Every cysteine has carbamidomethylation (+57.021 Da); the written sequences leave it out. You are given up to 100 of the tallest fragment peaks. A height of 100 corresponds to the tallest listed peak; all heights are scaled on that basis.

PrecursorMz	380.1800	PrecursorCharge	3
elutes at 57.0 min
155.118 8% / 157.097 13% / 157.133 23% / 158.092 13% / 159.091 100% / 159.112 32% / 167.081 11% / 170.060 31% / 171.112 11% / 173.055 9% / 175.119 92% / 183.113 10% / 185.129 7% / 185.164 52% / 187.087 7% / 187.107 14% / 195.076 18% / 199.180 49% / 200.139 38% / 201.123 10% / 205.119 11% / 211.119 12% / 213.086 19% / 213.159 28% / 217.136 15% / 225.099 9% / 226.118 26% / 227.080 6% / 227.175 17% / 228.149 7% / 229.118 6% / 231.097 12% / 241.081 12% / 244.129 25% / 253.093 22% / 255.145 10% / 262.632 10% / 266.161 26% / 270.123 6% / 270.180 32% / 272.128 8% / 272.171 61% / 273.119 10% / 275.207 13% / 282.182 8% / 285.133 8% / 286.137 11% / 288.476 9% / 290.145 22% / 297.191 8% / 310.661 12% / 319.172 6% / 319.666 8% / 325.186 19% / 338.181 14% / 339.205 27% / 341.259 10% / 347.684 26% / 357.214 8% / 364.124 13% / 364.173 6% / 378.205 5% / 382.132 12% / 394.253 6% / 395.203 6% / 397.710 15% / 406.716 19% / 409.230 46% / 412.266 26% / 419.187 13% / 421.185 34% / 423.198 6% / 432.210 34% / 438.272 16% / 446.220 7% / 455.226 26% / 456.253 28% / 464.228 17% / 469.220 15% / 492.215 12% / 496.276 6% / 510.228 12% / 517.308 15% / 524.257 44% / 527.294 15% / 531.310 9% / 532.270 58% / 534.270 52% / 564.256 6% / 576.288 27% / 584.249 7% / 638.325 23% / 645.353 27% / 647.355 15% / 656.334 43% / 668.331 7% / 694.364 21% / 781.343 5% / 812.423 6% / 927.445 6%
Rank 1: EEWGIDHPR
Chance of being right: 99%
Formula: C50H71N15O16
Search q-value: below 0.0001
Species: Ruegeria pomeroyi
Observed mass: 1137.518 Da
Fragment matches:
175.119: y1
272.171: y2
409.230: y3
205.119: y3^2
524.257: y4
262.632: y4^2
319.172: y5^2
694.364: y6
347.684: y6^2
158.092: y1-17
255.145: y2-17
310.661: y5-17^2
432.210: y7-17^2
241.081: b2-18
231.097: a2
286.137: GID internal
423.198: GIDH internal
159.091: imm. W

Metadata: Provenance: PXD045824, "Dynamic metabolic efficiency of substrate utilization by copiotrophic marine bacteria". Species in the dataset: Alteromonas macleodii and Ruegeria pomeroyi DSS-3. Sample details: strain: DSS-3; material: cells; medium: acetate. The enzyme used for digestion was trypsin. For these measurements the instrument was Orbitrap Fusion.